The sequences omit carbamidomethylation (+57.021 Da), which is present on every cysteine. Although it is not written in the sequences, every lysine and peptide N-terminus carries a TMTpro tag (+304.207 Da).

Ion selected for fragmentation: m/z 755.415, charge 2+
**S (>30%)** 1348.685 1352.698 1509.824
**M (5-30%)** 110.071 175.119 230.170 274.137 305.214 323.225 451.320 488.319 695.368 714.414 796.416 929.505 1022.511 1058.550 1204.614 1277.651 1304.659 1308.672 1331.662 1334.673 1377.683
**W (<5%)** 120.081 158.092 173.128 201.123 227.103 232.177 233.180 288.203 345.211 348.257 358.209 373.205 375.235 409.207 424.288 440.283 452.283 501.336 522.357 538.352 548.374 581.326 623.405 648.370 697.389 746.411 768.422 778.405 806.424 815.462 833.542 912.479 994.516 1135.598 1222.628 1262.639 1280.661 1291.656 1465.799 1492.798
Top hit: FENTPEISIR
Assignment confidence: near certain, 99%
PTMs: only the fixed ones; Formula: C61[13C]7H109N15[15N]2O21; Intensity explained: 41%; Cleavages seen: 8 of 9; Observed mass: 1508.815 Da; Order not shown by the fragments: P5-E6
Explained peaks: parent = 1509.824, y1 = 175.119, b4 = 796.416, y4 = 488.319, b6 = 1022.511, y8 = 929.505, y6 = 714.414, y9 = 1058.550, b8-H2O = 1204.614, whole tag = 305.214, b3 = 695.368, b1 = 452.283, y7 = 815.462, b2 = 581.326, imm(F) = 120.081, a4 = 768.422, parent-H2O 2+ = 746.411, y8-NH3 = 912.479, y6-NH3 = 697.389, b7 = 1135.598, a1 = 424.288, b8 = 1222.628, y3 = 375.235, b4-H2O = 778.405, y3-NH3 = 358.209, y2 = 288.203, y1-NH3 = 158.092, a6 = 994.516

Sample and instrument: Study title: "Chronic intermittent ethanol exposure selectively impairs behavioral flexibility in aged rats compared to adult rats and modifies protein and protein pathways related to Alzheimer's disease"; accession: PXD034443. Organism of origin: Rattus norvegicus. Conditions of this sample: material: hippocampus; time: aged (70 weeks old at start); tmt mix: ethanol gavage and water gavage rats; fraction: 22. Protease for the digest: trypsin. Instrument used: Q Exactive HF.